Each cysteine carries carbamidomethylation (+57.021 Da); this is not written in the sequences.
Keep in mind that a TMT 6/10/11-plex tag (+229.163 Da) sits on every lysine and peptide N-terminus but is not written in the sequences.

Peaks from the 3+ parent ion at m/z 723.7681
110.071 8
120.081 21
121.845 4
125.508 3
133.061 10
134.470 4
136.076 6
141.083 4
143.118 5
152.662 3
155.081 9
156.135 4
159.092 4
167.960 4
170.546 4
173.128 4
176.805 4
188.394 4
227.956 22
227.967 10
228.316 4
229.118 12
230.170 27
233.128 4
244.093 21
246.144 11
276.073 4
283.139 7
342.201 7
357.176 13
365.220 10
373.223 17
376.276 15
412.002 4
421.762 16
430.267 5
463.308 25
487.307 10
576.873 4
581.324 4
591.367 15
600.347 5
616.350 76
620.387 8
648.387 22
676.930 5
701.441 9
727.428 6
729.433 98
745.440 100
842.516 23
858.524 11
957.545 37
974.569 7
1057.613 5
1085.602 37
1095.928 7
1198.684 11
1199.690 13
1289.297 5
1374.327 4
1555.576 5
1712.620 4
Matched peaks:
| m/z | ion |
|---|---|
| 376.28 | y1 +K |
| 463.31 | y2 +S |
| 591.37 | y3 +Q |
| 648.39 | y4 +G |
| 745.44 | y5 +P |
| 373.22 | y5²⁺ |
| 858.52 | y6 +L |
| 487.31 | b3 +GSL |
| 616.35 | b4 +E |
| 729.43 | b5 +I |
| 842.52 | b6 +L |
| 957.55 | b7 +D |
| 1085.60 | b8 +Q |
| 1198.68 | b9 +L |
| 727.43 | y5-H2O |
| 701.44 | a5 |
| 1057.61 | a8 |
| 155.08 | internal PG |
| 229.12 | internal LD |
| 244.09 | internal DQ |
| 283.14 | internal PGQ |
| 342.20 | internal ILD |
| 357.18 | internal LDQ |
| 230.17 | cleaved tag |
| 1199.69 | b9 M+1 |
Peptide: GSLEILDQLLLPGQSK (99%)
Molecular formula: C92[13C]8H171N21[15N]2O29; Matched intensity: 72%; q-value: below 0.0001; Observed mass: 2168.282 Da; Order not shown by the fragments: G1-L3

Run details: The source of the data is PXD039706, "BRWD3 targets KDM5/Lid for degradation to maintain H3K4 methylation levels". Taxonomy: Drosophila melanogaster. Conditions of this sample: material: embryos; time: 18-24 h after egg laying; extract: anti-HA immunoprecipitation; mixed conditions: BRWD3-HA IP and Oregon-R control IP, 3 replicates each. The digesting enzyme was trypsin. How were the spectra acquired? On Orbitrap Fusion, using HCD.